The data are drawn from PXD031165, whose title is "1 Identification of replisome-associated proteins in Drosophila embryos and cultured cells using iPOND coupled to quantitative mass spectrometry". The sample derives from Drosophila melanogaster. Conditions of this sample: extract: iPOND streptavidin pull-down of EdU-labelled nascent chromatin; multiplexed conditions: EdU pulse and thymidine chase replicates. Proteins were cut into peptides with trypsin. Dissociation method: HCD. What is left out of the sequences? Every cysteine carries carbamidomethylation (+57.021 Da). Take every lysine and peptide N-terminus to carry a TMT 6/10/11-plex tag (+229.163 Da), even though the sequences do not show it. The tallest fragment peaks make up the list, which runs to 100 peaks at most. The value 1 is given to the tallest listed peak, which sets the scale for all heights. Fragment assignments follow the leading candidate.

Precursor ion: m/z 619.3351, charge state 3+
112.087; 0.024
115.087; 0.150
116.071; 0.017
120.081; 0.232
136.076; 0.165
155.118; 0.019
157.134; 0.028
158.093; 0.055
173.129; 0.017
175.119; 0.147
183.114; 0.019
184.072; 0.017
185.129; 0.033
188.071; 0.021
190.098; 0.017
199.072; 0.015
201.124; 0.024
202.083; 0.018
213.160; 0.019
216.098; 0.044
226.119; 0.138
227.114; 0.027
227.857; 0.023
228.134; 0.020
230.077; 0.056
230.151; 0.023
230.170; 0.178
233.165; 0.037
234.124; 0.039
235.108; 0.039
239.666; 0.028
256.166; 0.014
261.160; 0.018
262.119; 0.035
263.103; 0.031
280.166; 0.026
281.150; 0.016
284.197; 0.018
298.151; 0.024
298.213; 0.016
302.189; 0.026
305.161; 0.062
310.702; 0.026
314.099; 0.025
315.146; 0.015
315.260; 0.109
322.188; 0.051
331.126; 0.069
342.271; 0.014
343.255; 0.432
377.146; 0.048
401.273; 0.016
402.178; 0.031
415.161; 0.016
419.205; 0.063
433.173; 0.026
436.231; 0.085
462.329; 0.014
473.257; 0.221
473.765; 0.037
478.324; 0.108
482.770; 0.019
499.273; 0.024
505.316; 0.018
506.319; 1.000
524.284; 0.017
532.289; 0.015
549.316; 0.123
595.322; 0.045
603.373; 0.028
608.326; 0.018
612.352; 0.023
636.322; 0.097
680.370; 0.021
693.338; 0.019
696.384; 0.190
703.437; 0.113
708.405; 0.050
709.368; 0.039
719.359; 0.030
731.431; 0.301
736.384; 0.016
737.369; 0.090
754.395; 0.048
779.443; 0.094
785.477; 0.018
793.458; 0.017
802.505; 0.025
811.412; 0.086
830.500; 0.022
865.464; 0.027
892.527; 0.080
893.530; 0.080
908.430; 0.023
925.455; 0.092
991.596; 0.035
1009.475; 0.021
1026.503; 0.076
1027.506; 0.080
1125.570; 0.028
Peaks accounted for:
- y1 +R, 175.119
- y2 +F, 322.188
- y3 +N, 436.231
- y4 +L, 549.316
- y5 +F, 696.384
- y6 +D, 811.412
- y7 +N, 925.455
- y8 +T, 1026.503
- y9 +V, 1125.570
- b1 +L, 343.255
- b2 +Y, 506.319
- b3 +P, 603.373
- b4 +Q, 731.431
- b5 +V, 830.500
- y1-NH3, 158.093
- y2-NH3, 305.161
- y3-NH3, 419.205
- y4-NH3, 532.289
- y7-NH3, 908.430
- y8-NH3, 1009.475
- a1, 315.260
- a2, 478.324
- a4, 703.437
- a5, 802.505
- int(VT-CO), 173.129
- int(VT-H2O), 183.114
- int(VT), 201.124
- int(ND-CO), 202.083
- int(TN), 216.098
- int(PQ), 226.119
- int(QV), 228.134
- int(ND), 230.077
- int(FL-CO), 233.165
- int(NF-CO), 234.124
- int(DF-CO), 235.108
- int(FL), 261.160
- int(NF), 262.119
- int(DF), 263.103
- int(TND), 331.126
- int(NDF), 377.146
- Imm-R-NH3, 112.087
- Imm-F, 120.081
- Imm-Y, 136.076
- tag ion, 230.170
- y8 iso1, 1027.506
Assignment: LYPQVTNDFLNFR (0.99)
Calculated mass: 1854.9831 Da; Mass error: +0.2 ppm; Matched intensity: 70%; Bond coverage: 12 of 12; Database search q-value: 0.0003; Observed mass: 1854.983 Da; Cleavage: one end was not made by the enzyme